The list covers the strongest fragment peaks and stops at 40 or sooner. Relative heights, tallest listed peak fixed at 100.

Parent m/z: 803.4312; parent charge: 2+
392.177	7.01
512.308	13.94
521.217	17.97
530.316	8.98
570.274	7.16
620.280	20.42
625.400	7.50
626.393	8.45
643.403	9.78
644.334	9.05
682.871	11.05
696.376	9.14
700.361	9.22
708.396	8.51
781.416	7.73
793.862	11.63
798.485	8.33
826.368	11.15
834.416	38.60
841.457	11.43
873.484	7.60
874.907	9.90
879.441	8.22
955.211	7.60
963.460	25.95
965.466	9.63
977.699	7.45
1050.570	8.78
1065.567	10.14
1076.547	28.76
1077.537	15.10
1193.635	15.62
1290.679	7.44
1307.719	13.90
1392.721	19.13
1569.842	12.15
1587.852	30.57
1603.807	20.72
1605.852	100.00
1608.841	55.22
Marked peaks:
- precursor, 1605.852
- y6, 834.416
- y8, 1076.547
- y7, 963.460
- y5, 620.280
- y4, 521.217
- b5-H2O, 512.308
- b6, 643.403
- y11 2+, 696.376
- b5, 530.316
- b6-H2O, 625.400
- y10, 1290.679
- y3, 392.177
Ranking:
1) TLTTLLEK[hydroxyisobutyryl]VEGC[Carbamidomethyl]R, 90%
Molecular formula: C68H120N18O24S
Explained intensity: 45%
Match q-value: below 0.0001
Measured neutral mass: 1604.848 Da
Residues whose order the peaks leave open: T1-L2, T4-L5, G11-R13

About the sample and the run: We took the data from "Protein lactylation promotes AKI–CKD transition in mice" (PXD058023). Sample species: Mus musculus. Experimental condition: material: kidney. Digestion was done with trypsin. The instrument was timsTOF Pro. Note that fragments of known charge are reported as if singly charged.